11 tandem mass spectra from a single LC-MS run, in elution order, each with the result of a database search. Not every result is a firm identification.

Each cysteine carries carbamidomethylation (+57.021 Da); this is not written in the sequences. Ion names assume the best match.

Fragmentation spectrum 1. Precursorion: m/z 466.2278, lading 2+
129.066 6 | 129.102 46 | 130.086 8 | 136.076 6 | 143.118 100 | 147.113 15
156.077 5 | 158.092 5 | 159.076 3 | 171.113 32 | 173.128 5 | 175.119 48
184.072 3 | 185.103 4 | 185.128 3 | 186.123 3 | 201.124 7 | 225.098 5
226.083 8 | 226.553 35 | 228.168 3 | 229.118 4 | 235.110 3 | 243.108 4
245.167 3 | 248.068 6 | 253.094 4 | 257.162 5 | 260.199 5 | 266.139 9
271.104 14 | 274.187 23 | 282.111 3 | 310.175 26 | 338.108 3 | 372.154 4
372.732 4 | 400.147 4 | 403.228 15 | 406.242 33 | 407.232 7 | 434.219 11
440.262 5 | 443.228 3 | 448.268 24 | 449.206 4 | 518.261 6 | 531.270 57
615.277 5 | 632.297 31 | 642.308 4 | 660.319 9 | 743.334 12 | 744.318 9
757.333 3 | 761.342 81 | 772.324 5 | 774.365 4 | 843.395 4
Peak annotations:
143.12 a2
761.34 y6
175.12 y1
171.11 b2
632.30 y5
274.19 y2
403.23 y3
743.33 y6-H2O
744.32 y6-NH3
201.12 internal-VE-CO
518.26 y4
615.28 y5-NH3
158.09 y1-NH3
257.16 y2-NH3
229.12 internal-VE
757.33 b7
Best candidate: AVENDEVR, probability 0.99
Monoisotopic mass: 930.4407 Da
Mass error: +0.4 ppm
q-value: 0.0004
Measured neutral mass: 930.441 Da

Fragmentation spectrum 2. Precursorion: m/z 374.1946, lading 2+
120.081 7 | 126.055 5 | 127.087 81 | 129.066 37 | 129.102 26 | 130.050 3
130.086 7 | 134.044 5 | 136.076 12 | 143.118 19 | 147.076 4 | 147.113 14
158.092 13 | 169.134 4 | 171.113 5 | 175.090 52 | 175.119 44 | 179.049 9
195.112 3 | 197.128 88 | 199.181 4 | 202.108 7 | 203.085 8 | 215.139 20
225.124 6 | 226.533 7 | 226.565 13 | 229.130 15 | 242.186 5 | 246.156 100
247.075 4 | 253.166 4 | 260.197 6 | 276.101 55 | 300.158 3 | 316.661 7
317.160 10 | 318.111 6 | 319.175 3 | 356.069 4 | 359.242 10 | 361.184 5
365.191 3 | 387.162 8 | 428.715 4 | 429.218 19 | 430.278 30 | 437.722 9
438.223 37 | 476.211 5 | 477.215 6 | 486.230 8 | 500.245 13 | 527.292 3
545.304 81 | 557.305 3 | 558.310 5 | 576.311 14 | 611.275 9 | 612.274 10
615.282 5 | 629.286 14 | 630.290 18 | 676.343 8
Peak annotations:
246.16 y2
545.30 y5
175.09 a2
175.12 y1
430.28 y4
229.13 y2-NH3
158.09 y1-NH3
359.24 y3
676.34 y6
203.09 b2
318.11 b3
300.16 internal-DAI
527.29 y5-H2O
365.19 parent-H2O++
Best candidate: AMDAIAR, probability 0.99
Monoisotopic mass: 746.3745 Da
Mass error: +0.2 ppm
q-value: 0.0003
Measured neutral mass: 746.375 Da

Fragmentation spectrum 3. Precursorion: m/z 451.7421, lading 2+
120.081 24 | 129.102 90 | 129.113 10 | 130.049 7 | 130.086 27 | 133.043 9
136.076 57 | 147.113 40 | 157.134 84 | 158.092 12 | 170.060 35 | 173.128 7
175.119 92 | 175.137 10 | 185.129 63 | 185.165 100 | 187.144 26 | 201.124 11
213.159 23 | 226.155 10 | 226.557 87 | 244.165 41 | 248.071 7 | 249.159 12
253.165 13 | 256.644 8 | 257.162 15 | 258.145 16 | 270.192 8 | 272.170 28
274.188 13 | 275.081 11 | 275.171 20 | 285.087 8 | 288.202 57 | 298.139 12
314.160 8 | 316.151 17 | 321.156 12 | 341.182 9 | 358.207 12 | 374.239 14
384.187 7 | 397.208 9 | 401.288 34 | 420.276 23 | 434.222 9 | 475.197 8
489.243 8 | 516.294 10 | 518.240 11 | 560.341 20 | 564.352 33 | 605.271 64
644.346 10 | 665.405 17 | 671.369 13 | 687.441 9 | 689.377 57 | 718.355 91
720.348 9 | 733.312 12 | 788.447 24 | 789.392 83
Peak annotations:
718.36 y6
129.10 y1-H2O
157.13 a2
789.39 y7
605.27 y5
185.13 b2
244.17 y2
147.11 y1
130.09 y1-NH3
358.21 y3
518.24 y4
226.16 y2-H2O
341.18 y3-NH3
133.04 imm C(cam)
475.20 internal-LSCN
Best candidate: IALSCNPK, probability 0.99
Monoisotopic mass: 901.4691 Da
Mass error: +0.6 ppm
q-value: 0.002
Measured neutral mass: 901.470 Da

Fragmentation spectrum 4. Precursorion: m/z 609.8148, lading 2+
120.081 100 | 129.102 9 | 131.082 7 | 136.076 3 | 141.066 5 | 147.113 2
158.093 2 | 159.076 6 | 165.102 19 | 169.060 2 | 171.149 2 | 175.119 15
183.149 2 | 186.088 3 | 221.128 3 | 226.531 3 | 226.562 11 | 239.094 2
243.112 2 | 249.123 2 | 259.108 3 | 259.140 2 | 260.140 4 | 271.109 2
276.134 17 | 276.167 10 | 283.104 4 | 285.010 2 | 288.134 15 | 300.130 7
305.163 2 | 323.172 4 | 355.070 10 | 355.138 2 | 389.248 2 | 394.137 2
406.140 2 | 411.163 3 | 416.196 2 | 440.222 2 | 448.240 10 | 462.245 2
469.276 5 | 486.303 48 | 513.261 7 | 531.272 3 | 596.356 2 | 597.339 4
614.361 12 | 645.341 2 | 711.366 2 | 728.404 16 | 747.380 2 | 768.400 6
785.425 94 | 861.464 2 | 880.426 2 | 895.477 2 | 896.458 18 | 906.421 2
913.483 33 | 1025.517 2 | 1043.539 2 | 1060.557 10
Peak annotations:
120.08 imm F
785.43 y7
486.30 y4
913.48 y8
896.46 y8-NH3
276.13 internal-FQ
728.40 y6
288.13 b3-H2O
175.12 y1
614.36 y5
1060.56 y9
448.24 y8-H2O++
276.17 y2
131.08 a2
300.13 internal-QGN
159.08 b2
768.40 y7-NH3
469.28 y4-NH3
141.07 b2-H2O
597.34 y5-NH3
221.13 internal-TF-CO
186.09 internal-QG
389.25 y3
596.36 y5-H2O
259.14 y2-NH3
249.12 internal-TF
416.20 b4-H2O
158.09 y1-NH3
895.48 y8-H2O
Best candidate: GTFQGNQPLTR, probability 0.99
Monoisotopic mass: 1217.6153 Da
Mass error: -0.2 ppm
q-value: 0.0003
Measured neutral mass: 1217.615 Da

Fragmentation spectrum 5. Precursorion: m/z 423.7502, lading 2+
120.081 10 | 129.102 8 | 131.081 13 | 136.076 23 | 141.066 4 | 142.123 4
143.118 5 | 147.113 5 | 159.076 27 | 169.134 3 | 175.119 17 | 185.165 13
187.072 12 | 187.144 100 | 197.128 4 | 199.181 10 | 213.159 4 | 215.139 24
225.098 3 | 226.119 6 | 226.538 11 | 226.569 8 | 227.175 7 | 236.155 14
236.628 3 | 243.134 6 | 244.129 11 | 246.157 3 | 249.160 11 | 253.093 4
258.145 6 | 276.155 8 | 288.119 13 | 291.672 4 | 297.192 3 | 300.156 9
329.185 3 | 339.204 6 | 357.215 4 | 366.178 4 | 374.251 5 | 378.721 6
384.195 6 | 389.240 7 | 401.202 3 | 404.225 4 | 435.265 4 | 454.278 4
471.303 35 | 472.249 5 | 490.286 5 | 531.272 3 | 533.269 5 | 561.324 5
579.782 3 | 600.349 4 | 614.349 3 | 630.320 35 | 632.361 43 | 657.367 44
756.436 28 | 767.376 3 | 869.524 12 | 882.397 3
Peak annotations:
187.14 a2
632.36 y6
215.14 b2
244.13 internal-AAT
129.10 y1-H2O
276.16 y2
389.24 y3
258.15 y2-H2O
339.20 b4-H2O
226.12 internal-AAT-H2O
561.32 y5
490.29 y4
147.11 y1
197.13 b2-H2O
357.22 b4
614.35 y6-H2O
Best candidate: TIAATLEK, probability 0.99
Monoisotopic mass: 845.4858 Da
Mass error: +0.0 ppm
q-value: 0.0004
Measured neutral mass: 845.486 Da

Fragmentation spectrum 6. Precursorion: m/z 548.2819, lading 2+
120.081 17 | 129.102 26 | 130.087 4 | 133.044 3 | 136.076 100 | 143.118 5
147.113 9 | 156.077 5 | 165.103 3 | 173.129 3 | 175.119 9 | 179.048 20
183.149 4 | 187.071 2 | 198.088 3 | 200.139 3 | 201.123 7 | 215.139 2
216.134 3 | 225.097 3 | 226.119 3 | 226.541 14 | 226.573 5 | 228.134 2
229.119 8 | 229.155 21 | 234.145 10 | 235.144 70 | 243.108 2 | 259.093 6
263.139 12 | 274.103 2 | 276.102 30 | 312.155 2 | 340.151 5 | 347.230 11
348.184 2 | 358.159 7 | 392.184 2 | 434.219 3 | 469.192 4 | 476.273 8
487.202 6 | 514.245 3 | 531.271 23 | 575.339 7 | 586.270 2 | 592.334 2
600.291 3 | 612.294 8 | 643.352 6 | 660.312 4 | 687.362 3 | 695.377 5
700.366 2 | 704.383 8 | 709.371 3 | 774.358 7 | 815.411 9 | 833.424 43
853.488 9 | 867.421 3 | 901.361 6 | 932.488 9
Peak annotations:
136.08 imm Y
235.14 a2
833.42 y7
129.10 y1-H2O
263.14 b2
347.23 y3
234.15 y2
147.11 y1
932.49 y8
815.41 y7-H2O
704.38 y6
476.27 y4
229.12 internal-VE
358.16 internal-VEE
575.34 y5
201.12 internal-LS
487.20 internal-EEVE
259.09 internal-EE
340.15 internal-VEE-H2O
130.09 y1-NH3
173.13 internal-LS-CO
216.13 y2-H2O
687.36 y6-NH3
392.18 b3
Best candidate: YVEEVELSK, probability 0.99
Monoisotopic mass: 1094.5496 Da
Mass error: -0.3 ppm
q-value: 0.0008
Measured neutral mass: 1094.549 Da

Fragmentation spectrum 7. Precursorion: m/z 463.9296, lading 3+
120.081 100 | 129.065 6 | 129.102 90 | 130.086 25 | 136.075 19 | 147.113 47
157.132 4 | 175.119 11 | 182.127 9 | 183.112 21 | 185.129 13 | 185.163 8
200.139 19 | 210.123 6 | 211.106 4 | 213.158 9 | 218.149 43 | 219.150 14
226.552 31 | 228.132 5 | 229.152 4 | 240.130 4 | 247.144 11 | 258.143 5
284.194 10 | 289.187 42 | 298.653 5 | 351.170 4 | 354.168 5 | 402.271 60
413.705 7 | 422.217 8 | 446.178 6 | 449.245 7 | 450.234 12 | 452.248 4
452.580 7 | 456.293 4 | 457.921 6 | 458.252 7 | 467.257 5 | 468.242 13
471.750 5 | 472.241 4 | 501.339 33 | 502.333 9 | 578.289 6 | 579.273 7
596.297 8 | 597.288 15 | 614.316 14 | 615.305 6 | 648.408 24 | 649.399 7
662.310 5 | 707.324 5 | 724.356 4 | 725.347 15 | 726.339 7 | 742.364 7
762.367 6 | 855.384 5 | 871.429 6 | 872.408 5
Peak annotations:
120.08 imm F
129.10 y1-H2O
402.27 y4
147.11 y1
218.15 y2
289.19 y3
501.34 y5
130.09 y1-NH3
648.41 y6
200.14 a2
597.29 b5-NH3
725.35 b6-NH3
614.32 b5
219.15 internal-FV-CO
185.13 internal-LA
468.24 b4-NH3
247.14 internal-FV
284.19 internal-VLA
213.16 internal-VL
185.16 internal-VL-CO
458.25 parent-NH3+++
457.92 parent-H2O+++
871.43 b7-H2O
210.12 b2-H2O
872.41 b7-NH3
228.13 b2
298.65 b5-H2O++
467.26 b4-H2O
258.14 internal-KE
211.11 b2-NH3
157.13 internal-LA-CO
724.36 b6-H2O
Best candidate: QVKEEQFVLAAK, probability 0.99
Monoisotopic mass: 1388.7664 Da
Mass error: +0.4 ppm
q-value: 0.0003
Measured neutral mass: 1388.767 Da

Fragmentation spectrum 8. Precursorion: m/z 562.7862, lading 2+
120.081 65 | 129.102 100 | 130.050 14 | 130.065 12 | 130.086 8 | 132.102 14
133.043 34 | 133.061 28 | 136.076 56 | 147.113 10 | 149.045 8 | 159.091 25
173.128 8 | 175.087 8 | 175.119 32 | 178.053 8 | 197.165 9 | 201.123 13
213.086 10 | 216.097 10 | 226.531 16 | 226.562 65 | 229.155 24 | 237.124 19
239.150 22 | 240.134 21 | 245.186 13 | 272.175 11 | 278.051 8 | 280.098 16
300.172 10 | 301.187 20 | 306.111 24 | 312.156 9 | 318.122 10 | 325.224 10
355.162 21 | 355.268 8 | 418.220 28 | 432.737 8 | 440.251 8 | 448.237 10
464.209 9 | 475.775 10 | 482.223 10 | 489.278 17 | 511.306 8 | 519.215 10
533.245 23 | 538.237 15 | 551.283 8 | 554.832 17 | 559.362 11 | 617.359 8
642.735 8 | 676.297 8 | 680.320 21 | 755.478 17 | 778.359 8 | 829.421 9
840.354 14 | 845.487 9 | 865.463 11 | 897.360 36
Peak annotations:
120.08 imm F
133.06 y1
280.10 y2
216.10 y2-CH4SO
845.49 b7
617.36 b5
355.27 b3
Best candidate: KLIFDVEM(ox)N, probability 0.45
Measured neutral mass: 1123.558 Da

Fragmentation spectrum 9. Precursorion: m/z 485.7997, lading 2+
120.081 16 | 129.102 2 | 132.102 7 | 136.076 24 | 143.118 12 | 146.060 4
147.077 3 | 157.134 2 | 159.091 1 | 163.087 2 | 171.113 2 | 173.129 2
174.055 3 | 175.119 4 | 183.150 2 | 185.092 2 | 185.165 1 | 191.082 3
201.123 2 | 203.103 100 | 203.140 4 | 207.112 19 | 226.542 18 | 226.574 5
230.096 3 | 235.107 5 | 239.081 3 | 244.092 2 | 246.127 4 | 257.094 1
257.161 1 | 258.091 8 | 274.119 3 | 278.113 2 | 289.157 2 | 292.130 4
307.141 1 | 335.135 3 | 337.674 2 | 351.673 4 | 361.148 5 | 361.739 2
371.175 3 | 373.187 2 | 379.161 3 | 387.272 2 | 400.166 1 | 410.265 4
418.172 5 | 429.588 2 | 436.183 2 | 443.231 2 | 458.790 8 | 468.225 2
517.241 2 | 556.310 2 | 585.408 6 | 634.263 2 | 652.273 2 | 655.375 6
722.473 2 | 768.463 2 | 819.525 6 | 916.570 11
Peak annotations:
132.10 y1
655.38 b6
203.14 y2
556.31 b5
768.46 b7
443.23 b4
257.16 b2
Best candidate: KQADIVIAL, probability 0.85
Monoisotopic mass: 969.5859 Da
Mass error: -1.1 ppm
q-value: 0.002
Measured neutral mass: 969.585 Da

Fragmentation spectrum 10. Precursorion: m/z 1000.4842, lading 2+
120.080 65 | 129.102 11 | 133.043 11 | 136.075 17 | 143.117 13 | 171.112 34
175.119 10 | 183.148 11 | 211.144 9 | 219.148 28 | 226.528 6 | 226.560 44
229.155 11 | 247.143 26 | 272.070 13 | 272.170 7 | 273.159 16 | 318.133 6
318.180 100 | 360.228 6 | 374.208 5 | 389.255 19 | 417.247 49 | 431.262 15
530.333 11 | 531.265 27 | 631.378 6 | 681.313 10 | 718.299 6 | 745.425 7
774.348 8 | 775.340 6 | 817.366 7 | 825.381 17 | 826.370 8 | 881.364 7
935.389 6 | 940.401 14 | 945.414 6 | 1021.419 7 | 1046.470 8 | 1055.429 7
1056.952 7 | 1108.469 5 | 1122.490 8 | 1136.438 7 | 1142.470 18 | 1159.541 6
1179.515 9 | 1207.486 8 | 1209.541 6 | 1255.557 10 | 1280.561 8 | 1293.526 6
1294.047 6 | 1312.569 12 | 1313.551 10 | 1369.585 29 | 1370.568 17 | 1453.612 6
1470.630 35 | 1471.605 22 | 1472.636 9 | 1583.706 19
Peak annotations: none
Best candidate: unidentified
Measured neutral mass: 1998.954 Da

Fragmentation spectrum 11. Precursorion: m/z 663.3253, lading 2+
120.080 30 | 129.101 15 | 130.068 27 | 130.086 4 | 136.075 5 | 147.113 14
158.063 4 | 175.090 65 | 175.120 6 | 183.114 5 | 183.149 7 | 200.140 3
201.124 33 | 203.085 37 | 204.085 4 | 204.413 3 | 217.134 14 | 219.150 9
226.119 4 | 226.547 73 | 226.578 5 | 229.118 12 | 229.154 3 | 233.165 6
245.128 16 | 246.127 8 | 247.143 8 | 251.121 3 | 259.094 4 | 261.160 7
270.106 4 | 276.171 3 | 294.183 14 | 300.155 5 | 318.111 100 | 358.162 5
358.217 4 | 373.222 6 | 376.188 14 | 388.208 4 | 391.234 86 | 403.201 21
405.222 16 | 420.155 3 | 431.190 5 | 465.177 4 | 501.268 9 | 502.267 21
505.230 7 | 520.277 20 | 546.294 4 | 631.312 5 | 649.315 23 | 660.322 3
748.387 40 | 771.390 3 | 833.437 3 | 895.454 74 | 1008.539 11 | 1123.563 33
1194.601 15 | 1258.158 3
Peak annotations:
318.11 b3
391.23 y3
895.45 y7
175.09 a2
748.39 y6
203.09 b2
201.12 internal-DI-CO
1123.56 y9
120.08 imm F
649.32 y5
502.27 y4-H2O
520.28 y4
245.13 internal-PF
1194.60 y10
129.10 y1-H2O
147.11 y1
217.13 internal-PF-CO
294.18 y2
376.19 internal-DIF
229.12 internal-DI
1008.54 y8
219.15 internal-FV-CO
247.14 internal-FV
261.16 internal-IF
505.23 internal-FVEE
373.22 y3-H2O
233.17 internal-IF-CO
300.16 internal-ADI
358.16 internal-VEE
631.31 y5-H2O
130.09 y1-NH3
259.09 internal-EE
204.09 b2 isotope
276.17 y2-H2O
Best candidate: MADIFVEEPFK, probability 0.99
Monoisotopic mass: 1324.6373 Da
Mass error: -1.0 ppm
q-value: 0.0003
Measured neutral mass: 1324.636 Da

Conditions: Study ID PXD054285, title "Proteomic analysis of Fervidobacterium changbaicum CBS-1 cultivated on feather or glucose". Sample organism: Fervidobacterium changbaicum. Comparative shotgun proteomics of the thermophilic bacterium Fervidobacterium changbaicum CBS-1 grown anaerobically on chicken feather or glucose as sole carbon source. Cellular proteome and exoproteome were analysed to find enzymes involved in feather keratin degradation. Recorded for this sample: strain: CBS-1; genome: CP026721. Proteolysis was carried out with trypsin. MS instrument: Orbitrap Exploris 480.